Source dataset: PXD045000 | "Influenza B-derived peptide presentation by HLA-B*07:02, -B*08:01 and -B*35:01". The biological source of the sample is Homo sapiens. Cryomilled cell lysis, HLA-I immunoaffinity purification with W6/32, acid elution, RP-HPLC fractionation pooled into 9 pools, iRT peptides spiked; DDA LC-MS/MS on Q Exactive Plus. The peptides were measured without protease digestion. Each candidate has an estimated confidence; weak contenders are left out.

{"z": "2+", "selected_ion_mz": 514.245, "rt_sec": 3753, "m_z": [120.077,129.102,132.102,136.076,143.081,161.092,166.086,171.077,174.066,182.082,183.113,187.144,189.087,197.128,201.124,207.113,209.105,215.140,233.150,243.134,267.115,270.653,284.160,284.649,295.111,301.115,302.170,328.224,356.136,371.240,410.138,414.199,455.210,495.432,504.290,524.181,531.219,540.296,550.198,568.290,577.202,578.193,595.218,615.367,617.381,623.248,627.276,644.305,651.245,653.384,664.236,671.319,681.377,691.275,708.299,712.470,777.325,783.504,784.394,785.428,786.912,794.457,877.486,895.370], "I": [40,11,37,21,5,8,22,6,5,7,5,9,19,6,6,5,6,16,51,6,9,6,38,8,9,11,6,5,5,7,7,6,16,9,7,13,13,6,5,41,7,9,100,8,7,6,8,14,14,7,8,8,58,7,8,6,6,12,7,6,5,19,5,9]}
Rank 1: M[Oxidation]FDNALSTL
Confidence in the match: confident, 99%
Lower-ranked matches: none
Molecular formula: C44H70N10O16S
Share of listed intensity explained: 38%
Backbone bonds with an ion: 7 of 8
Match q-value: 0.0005
Precursor neutral mass: 1026.475 Da
Residues whose order the peaks leave open: M1-F2
Annotated peaks: 132.10 is y1 | 233.15 is y2 | 295.11 is b2 | 410.14 is b3 | 524.18 is b4 | 595.22 is b5 | 708.30 is b6 | 215.14 is y2-H2O | 302.17 is y3-H2O | 531.22 is b5-CH4SO | 577.20 is b5-H2O | 578.19 is b5-NH3 | 644.31 is b6-CH4SO | 691.28 is b6-NH3 | 777.33 is b7-H2O | 267.12 is a2 | 301.12 is internal DNA | 414.20 is internal DNAL